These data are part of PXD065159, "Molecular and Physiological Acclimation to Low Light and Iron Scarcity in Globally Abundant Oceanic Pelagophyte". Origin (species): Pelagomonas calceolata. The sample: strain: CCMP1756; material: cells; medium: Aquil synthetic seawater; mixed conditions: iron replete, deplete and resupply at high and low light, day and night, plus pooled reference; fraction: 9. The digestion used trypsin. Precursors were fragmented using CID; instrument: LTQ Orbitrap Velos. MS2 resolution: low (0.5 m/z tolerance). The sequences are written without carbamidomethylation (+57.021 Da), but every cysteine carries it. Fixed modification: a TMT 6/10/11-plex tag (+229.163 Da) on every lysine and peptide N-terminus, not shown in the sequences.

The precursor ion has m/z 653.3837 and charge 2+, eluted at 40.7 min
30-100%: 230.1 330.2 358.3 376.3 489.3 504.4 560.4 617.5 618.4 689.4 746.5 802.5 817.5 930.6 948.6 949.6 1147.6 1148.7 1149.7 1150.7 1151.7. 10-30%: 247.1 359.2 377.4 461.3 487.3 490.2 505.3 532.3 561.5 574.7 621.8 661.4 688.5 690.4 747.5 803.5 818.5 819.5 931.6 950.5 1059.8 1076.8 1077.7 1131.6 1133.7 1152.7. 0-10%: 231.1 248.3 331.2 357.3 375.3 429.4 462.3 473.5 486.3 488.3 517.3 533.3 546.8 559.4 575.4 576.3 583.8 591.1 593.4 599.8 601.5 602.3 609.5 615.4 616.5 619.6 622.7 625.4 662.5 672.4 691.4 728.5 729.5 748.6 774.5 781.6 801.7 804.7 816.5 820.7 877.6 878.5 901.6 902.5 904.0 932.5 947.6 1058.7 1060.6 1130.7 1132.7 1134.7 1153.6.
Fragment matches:
376.3	y1
504.4	y2
617.5	y3
746.5	y4
817.5	y5
948.6	y6
358.3	b1
489.3	b2
560.4	b3
689.4	b4
802.5	b5
930.6	b6
486.3	y2-H2O
487.3	y2-NH3
728.5	y4-H2O
672.4	b4-NH3
330.2	a1
461.3	a2
532.3	a3
661.4	a4
774.5	a5
359.2	b1 isotope
377.4	y1 isotope
490.2	b2 isotope
505.3	y2 isotope
561.5	b3 isotope
618.4	y3 isotope
690.4	b4 isotope
747.5	y4 isotope
803.5	b5 isotope
818.5	y5 isotope
949.6	y6 isotope
Candidate peptides: {"QMAELQK": "confident, 99%"}
Modified residues: only the fixed ones; Precursor mass error: +0.0 ppm; Share of listed intensity explained: 56%; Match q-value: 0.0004; Protein's organism: Pelagomonas calceolata; Order taken from the database: none